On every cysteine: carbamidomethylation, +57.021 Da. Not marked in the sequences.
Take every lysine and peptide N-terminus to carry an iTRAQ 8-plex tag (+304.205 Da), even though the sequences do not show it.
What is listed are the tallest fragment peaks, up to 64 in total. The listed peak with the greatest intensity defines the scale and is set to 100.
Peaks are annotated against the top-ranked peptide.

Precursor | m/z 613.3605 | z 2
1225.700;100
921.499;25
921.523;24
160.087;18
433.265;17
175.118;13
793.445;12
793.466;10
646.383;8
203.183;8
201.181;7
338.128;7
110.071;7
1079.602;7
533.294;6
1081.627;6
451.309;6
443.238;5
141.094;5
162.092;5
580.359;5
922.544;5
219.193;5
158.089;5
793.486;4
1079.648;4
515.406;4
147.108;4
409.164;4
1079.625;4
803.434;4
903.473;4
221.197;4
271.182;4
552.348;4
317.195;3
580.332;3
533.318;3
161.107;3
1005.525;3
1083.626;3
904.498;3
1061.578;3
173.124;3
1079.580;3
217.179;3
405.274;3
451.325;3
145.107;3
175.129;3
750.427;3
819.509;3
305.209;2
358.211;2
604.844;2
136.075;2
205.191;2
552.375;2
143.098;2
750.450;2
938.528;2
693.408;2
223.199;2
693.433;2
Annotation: y1-NH3 = 158.089 | y1 = 175.118 | y2-NH3 = 271.182 | tag ion = 305.209 | y3-NH3 = 358.211 | a1 = 405.274 | b1 = 433.265 | y5 = 533.294 | a2 = 552.348 | b2 = 580.332 | parent-NH3^2+ = 604.844 | y6 = 646.383 | b3 = 693.433 | b4 = 750.450 | y7 = 793.466 | b6-NH3 = 921.499 | b6 = 938.528
Candidate peptides:
1. QFLGTSLR, 99%
Modified residues: only the fixed ones
Molecular formula: C48[13C]7H92N15[15N]O15
Precursor error: -5.6 ppm
Cleavages seen: 6 of 7
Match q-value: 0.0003
Protein: N-acetylgalactosamine-6-sulfatase (Galns, Q571E4)
Observed mass: 1224.706 Da
Order not shown by the fragments: T5-S6

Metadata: The sample analysed here came from Mus musculus. Experimental condition: material: cultured fibroblast cells; time: 24 h treatment; medium: DMEM with 10% fetal bovine serum; mixed in run: normal NIH-3T3 and Ras-transformed NIH-3T3 cells treated with vehicle (DMSO), geldanamycin, PU-H71 or pochoxime A. Proteolysis was carried out with trypsin. Spectrometer: TripleTOF 5600.